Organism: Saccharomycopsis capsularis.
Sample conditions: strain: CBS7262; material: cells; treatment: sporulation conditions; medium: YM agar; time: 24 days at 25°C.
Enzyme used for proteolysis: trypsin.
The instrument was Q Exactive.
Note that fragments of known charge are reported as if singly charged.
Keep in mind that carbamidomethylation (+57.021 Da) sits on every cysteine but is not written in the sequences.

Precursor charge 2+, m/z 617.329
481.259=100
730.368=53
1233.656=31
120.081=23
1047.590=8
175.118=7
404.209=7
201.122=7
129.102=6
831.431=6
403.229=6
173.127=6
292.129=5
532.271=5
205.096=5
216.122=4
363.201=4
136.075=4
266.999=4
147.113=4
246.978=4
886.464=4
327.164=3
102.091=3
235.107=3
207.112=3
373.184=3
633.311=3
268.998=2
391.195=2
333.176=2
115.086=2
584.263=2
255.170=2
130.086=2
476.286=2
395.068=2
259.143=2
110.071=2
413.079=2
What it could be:
1) ADRLFIDVER (80%)
Measured neutral mass: 1232.643 Da
Peaks accounted for:
imm F	120.081
y1	175.118
y3	403.229
b7	831.431
y8	1047.590
parent	1233.656